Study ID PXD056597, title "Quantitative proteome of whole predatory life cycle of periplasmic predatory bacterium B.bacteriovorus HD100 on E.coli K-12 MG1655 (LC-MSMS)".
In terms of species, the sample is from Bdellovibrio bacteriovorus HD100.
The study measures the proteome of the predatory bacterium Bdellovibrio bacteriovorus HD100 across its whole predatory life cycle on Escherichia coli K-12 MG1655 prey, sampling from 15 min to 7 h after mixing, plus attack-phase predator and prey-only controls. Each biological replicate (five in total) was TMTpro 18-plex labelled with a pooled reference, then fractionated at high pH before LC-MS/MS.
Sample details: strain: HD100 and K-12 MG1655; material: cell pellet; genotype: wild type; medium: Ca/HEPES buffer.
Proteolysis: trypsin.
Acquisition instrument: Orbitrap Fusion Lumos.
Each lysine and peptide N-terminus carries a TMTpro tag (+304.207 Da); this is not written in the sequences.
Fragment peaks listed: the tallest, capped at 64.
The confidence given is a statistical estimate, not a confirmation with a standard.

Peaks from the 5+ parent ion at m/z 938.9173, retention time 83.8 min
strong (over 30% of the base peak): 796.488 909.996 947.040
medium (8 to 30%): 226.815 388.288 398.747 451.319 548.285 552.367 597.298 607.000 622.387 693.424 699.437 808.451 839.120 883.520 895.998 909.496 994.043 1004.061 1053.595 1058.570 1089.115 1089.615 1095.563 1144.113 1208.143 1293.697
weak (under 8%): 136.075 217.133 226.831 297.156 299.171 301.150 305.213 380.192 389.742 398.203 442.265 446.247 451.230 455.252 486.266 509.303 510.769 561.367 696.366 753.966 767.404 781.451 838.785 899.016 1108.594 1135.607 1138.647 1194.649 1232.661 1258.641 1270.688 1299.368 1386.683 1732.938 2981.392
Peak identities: 451.32 [y1], 552.37 [y2], 699.44 [y3], 796.49 [y4], 398.75 [y4^2], 883.52 [y5], 442.27 [y5^2], 753.97 [y10^2], 947.04 [y14^2], 1004.06 [y15^2], 1053.60 [y16^2], 1089.12 [y17^2], 1138.65 [y18^2], 509.30 [b2], 622.39 [b3], 693.42 [b4], 808.45 [b5], 909.50 [b6], 1095.56 [b8], 1386.68 [b10], 910.00 [b11^2], 994.04 [b13^2], 1108.59 [b16^2], 1144.11 [b17^2], 1208.14 [b18^2], 389.74 [y4-18^2], 1135.61 [b17-17^2], 297.16 [PAGA internal], 299.17 [AQV internal], 301.15 [TAQ internal], 398.20 [VNPS internal], 561.37 [QK internal], 781.45 [GYQK internal], 136.08 [immonium Y], 305.21 [tag ion], 1089.62 [y17^2 isotope]
Sequence: GFIADTEGYQKPAGATAQVAVNPSSDRLQLLSPFTK [0.99]
Matched intensity: 73%; Bond coverage: 22 of 35; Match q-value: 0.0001; Source protein: Aconitate hydratase A (leuC, Q6MJJ3); Taxon: Bdellovibrio bacteriovorus; Residues whose order the peaks leave open: G1-F2, E7-G8, Y9-Q10, P12-A13, G14-T16, P23-D26, R27-L31